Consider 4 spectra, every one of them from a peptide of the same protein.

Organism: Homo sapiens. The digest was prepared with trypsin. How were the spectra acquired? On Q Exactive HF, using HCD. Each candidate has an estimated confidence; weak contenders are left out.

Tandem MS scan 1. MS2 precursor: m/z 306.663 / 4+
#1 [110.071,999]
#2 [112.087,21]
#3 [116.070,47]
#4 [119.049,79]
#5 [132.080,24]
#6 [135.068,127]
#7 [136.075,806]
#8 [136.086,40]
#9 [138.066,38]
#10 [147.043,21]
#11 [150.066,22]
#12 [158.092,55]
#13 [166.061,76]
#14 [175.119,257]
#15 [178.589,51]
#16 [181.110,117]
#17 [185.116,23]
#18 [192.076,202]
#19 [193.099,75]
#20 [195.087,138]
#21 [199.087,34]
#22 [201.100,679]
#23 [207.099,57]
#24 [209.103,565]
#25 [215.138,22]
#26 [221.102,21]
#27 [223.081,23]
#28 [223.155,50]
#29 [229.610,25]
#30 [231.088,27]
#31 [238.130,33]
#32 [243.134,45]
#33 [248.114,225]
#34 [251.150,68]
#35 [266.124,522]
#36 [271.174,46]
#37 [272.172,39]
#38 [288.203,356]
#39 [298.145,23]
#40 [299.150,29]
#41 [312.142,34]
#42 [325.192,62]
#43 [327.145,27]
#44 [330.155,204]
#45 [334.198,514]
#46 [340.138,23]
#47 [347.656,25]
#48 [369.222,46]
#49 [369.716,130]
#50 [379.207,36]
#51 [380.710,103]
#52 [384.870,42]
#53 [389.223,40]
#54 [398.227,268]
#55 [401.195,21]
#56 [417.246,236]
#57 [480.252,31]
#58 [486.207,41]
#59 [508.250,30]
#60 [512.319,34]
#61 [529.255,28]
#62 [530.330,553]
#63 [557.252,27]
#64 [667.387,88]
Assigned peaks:
H immonium: 110.071
Y immonium: 136.075
b2: 209.103
y4: 530.330
b3: 266.124
y5++: 334.198
y2: 288.203
y7++: 398.227
y1: 175.119
y3: 417.246
b3-H2O: 248.114
int(HG): 195.087
y6++: 369.716
a2: 181.110
y5: 667.387
int(HL): 251.150
y5-H2O++: 325.192
y1-NH3: 158.092
int(HL-CO): 223.155
y2-NH3: 271.174
int(LE): 243.134
y10+++: 384.870
b5: 486.207
y7-H2O++: 389.223
int(GAHL): 379.207
y4-H2O: 512.319
a3: 238.130
a6: 529.255
b6: 557.252
b7++: 347.656
int(LE-CO): 215.138
R-NH3 immonium: 112.087
Shortlist:
#1 AHGYGAHLELR (99%)

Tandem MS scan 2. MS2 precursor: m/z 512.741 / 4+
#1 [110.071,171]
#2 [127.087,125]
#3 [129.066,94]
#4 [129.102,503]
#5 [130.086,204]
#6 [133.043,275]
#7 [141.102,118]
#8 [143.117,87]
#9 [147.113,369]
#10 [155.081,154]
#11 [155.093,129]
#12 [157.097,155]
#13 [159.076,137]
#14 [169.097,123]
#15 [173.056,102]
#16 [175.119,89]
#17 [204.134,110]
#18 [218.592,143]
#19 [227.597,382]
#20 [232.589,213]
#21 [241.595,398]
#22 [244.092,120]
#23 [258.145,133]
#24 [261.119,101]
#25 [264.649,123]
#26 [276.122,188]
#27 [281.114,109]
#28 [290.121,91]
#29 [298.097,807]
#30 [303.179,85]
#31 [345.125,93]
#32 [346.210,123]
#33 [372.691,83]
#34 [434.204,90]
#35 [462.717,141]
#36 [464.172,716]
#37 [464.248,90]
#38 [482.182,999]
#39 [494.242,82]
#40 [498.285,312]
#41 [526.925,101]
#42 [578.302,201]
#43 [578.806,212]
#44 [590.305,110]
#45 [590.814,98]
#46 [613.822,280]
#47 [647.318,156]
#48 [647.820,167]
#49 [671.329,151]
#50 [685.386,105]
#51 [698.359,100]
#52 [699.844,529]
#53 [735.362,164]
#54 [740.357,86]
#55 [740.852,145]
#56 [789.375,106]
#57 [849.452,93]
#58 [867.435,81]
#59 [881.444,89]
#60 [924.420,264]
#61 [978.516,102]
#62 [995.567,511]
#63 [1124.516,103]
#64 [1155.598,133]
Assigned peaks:
b4: 482.182
b2: 298.097
b4-H2O: 464.172
y13++: 699.844
y9: 995.567
y1-H2O: 129.102
b4++: 241.595
y1: 147.113
y9++: 498.285
y11++: 613.822
C(cam) immonium: 133.043
b4-H2O++: 232.589
y10++ isotope: 578.806
y1-NH3: 130.086
y10++: 578.302
H immonium: 110.071
y14++: 735.362
int(PG): 155.081
y12++: 671.329
y10: 1155.598
y2-NH3: 258.145
int(PG-CO): 127.087
int(PA): 169.097
y3: 346.210
int(AGD): 244.092
int(PA-CO): 141.102
b5-H2O++: 281.114
y6: 685.386
int(GD): 173.056
int(AG): 129.066
int(C[Carbamidomethyl]PS): 345.125
b5++: 290.121
Shortlist:
#1 HC[Carbamidomethyl]PSPAGDAC[Carbamidomethyl]PGRPLEAQK (99%)

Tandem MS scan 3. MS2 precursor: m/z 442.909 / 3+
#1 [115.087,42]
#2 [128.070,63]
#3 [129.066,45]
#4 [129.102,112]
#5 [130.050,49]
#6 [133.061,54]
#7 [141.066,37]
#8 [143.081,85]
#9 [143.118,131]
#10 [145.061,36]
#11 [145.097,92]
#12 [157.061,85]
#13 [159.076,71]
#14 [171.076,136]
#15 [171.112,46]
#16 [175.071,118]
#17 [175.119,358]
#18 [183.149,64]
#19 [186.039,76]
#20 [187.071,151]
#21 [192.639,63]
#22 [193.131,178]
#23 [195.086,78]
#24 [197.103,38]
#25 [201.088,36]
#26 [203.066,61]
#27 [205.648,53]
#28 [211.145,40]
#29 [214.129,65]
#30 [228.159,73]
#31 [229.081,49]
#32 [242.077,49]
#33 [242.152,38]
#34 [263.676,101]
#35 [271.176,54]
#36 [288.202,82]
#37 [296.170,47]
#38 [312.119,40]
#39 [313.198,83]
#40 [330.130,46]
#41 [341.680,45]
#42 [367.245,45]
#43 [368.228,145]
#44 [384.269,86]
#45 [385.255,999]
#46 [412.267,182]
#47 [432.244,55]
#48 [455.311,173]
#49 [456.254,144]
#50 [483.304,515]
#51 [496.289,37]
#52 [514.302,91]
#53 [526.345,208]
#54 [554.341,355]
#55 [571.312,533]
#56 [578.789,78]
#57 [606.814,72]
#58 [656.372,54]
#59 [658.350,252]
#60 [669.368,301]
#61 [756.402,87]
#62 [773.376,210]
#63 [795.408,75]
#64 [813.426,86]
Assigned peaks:
y3: 385.255
y5: 571.312
b5: 483.304
y1: 175.119
b6: 554.341
b7: 669.368
y6: 658.350
y7: 773.376
a6: 526.345
b4: 412.267
y3++: 193.131
a5: 455.311
int(AD): 187.071
y3-NH3: 368.228
int(VA-CO): 143.118
int(DS-CO): 175.071
y4: 514.302
b8: 756.402
a4: 384.269
b9: 813.426
int(AA): 143.081
b3: 313.198
y2: 288.202
b9-H2O: 795.408
int(AD-CO): 159.076
b2: 214.129
int(PL-CO): 183.149
int(DS): 203.066
y2-NH3: 271.176
b3-NH3: 296.170
int(VA): 171.112
y3-H2O: 367.245
int(AA-CO): 115.087
int(PL): 211.145
b5++: 242.152
b2-NH3: 197.103
y4-H2O: 496.289
int(SG): 145.061
Shortlist:
#1 GRVVAADSGEPLR (99%)

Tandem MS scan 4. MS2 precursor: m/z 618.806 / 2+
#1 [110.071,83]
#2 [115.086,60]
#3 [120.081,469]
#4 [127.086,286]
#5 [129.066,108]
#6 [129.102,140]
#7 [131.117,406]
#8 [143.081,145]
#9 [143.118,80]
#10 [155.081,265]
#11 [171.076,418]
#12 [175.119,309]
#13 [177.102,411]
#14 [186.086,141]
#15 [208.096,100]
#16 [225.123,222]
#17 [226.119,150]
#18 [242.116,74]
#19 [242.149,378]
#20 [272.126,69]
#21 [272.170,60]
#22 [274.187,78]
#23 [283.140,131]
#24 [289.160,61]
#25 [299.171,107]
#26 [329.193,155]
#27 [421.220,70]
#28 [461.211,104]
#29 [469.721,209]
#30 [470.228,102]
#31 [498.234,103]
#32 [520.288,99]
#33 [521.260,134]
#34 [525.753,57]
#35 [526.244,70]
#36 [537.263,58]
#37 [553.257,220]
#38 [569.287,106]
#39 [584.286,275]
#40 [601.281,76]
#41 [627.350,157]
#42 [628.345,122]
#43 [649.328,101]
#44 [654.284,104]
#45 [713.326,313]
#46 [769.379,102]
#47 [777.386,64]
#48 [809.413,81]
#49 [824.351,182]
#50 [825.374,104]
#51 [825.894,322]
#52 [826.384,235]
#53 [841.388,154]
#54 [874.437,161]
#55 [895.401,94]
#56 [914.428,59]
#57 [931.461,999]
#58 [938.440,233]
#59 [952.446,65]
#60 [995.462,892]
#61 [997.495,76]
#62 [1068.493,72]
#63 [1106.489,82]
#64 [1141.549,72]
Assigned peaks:
y8-CH4SO: 931.461
y8: 995.462
b2: 242.149
y5: 713.326
y1: 175.119
y4: 584.286
y7: 938.440
b2-NH3: 225.123
y9-H2O++: 553.257
y7++: 469.721
y7-CH4SO: 874.437
y6: 841.388
int(QGP): 283.140
b3: 299.171
y7-NH3++: 461.211
y8++: 498.234
y5-CH4SO: 649.328
y4-CH4SO: 520.288
y9-NH3: 1106.489
y2: 274.187
y3: 421.220
y6-CH4SO: 777.386
Shortlist:
#1 IQGPQEYM[Oxidation]VR (99%)

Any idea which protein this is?
Cartilage intermediate layer protein 2 (CILP2, Q8IUL8).

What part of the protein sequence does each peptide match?
HCPSPAGDACPGRPLEAQK (172-190), AHGYGAHLELR (337-347), GRVVAADSGEPLR (477-489), IQGPQEYMVR (945-954).

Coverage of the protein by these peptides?
Coverage 5% (53/1156 residues).